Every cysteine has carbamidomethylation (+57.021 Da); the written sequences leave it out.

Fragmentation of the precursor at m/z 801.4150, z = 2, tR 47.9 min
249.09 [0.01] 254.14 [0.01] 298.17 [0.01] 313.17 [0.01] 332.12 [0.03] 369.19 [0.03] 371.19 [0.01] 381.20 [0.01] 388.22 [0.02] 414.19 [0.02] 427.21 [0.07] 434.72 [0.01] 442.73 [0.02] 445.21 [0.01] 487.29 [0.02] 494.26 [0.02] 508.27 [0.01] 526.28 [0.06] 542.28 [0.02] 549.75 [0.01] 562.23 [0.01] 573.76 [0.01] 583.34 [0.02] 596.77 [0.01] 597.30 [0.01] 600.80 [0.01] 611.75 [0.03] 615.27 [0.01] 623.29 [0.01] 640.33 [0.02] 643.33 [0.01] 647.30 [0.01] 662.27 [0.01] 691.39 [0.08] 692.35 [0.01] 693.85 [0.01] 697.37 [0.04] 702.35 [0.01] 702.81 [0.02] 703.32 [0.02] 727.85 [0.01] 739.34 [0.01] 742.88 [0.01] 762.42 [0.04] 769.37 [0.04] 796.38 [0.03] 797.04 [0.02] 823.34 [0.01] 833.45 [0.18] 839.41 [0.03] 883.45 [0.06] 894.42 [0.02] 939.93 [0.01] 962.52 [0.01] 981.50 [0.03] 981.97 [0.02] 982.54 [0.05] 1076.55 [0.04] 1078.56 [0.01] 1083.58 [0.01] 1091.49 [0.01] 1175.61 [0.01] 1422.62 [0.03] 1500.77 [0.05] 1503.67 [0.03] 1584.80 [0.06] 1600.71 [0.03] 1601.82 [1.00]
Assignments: 388.22 -> y3; 487.29 -> y4; 691.39 -> y6; 762.42 -> y7; 833.45 -> y8; 962.52 -> y9; 1076.55 -> y10; 1175.61 -> y11; 702.35 -> y13 2+; 1500.77 -> y14; 298.17 -> b3; 427.21 -> b4; 526.28 -> b5; 640.33 -> b6; 769.37 -> b7; 693.85 -> y13-NH3 2+; 508.27 -> b5-H2O; 623.29 -> b6-NH3; 894.42 -> b9-NH3; 1601.82 -> parent; 414.19 -> int VNEA
Proposed peptide: TPVQ[+0.9840]VNEAAGFVVNR
Confidence in the match: secure
Other possibilities: none in contention
Modified residues: deamidation on Q4
Calculated monoisotopic mass: 1600.8209 Da
Error: -3.4 ppm
Intensity explained: 65%
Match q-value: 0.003

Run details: The proteins underwent trypsin digestion.